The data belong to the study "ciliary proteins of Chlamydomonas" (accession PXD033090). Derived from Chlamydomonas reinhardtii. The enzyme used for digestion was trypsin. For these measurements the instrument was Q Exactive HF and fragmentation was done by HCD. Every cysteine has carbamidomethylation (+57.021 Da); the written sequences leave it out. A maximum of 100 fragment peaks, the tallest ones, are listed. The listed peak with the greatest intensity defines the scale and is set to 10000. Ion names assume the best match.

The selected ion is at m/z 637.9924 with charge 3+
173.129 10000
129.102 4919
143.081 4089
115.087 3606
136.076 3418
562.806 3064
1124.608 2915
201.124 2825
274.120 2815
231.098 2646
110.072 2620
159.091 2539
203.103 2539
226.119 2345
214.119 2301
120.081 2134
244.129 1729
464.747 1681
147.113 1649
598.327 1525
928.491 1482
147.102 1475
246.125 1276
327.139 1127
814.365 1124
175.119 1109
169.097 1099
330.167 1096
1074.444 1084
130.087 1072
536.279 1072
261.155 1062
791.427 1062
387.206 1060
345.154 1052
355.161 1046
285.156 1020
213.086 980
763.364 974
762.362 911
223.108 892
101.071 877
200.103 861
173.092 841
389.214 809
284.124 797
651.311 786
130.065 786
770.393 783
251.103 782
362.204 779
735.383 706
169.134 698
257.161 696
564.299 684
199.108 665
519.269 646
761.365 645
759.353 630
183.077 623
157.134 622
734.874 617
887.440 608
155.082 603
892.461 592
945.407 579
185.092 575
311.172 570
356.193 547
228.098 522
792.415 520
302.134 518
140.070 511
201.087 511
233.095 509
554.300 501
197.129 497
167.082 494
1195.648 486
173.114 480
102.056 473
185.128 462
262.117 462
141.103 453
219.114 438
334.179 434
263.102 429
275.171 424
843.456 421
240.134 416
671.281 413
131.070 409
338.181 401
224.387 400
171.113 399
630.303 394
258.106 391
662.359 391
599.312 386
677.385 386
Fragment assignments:
m/z 102.056: E immonium
m/z 110.072: H immonium
m/z 115.087: a2
m/z 129.102: y1-H2O
m/z 130.087: y1-NH3
m/z 143.081: b2
m/z 147.113: y1
m/z 159.091: W immonium
m/z 173.092: y3-NH3^2+
m/z 226.119: b3-H2O
m/z 244.129: b3
m/z 261.155: y2
m/z 284.124: int. ATE-H2O
m/z 302.134: int. ATE
m/z 345.154: int. ASW
m/z 355.161: b4-H2O
m/z 362.204: y3
m/z 387.206: y7-H2O^2+
m/z 464.747: y8^2+
m/z 554.300: y10-NH3^2+
m/z 562.806: y10^2+
m/z 564.299: y5
m/z 598.327: y11^2+
m/z 662.359: int. PVHNLT
m/z 677.385: y6
m/z 734.874: y13^2+
m/z 770.393: y14^2+
m/z 791.427: y7
m/z 928.491: y8
m/z 1124.608: y10
m/z 1195.648: y11
Top hit: AATEASWAPVHNLTTTNK
ID confidence: 99%
PTMs: none
Elemental formula: C83H130N24O28
Calculated monoisotopic mass: 1910.9486 Da
Mass error: +3.5 ppm
Backbone bonds with an ion: 13 of 17
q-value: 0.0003